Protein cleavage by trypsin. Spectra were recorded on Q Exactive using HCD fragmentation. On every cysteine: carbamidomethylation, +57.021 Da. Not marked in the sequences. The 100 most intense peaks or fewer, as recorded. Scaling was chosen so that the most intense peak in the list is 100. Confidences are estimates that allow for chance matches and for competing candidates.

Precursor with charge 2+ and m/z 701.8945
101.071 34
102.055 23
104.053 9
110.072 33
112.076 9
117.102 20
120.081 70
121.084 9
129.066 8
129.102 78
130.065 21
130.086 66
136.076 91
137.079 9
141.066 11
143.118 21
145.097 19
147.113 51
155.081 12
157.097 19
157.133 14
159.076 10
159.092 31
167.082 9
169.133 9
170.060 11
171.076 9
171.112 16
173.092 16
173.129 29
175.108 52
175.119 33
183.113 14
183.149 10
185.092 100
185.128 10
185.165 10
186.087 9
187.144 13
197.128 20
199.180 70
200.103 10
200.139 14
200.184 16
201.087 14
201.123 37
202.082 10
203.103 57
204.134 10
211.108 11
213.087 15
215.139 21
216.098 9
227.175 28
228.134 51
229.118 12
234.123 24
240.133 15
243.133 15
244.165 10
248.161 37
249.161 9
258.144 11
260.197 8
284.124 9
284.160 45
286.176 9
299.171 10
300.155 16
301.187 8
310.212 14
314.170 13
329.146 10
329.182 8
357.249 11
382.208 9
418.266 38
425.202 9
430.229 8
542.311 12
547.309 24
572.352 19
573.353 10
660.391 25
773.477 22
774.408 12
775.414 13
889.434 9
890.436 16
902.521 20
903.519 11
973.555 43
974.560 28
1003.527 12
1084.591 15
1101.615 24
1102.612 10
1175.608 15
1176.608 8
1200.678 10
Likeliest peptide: TTVQAELLEGITK
Assignment confidence: secure, 99%
Elemental formula: C61H107N15O22
Backbone bonds with an ion: 10 of 12
Stretches of unproven order: G10-I11
Annotation: {"185.092": "b2-H2O", "129.102": "y1-H2O", "130.086": "y1-NH3", "203.103": "b2", "175.108": "a2", "147.113": "y1", "284.160": "b3-H2O", "973.555": "y9", "418.266": "y4", "248.161": "y2", "101.071": "immonium Q", "974.560": "y9 isotope", "660.391": "y6", "547.309": "y5", "1101.615": "y10", "102.055": "immonium E", "773.477": "y7", "902.521": "y8", "300.155": "int. LEG", "1084.591": "y10-NH3", "314.170": "int. AEL", "542.311": "y10-H2O^2+", "903.519": "y8 isotope", "1102.612": "y10 isotope", "299.171": "int. VQA", "1200.678": "y11", "329.146": "int. QAE", "430.229": "b4", "329.182": "int. TVQ"}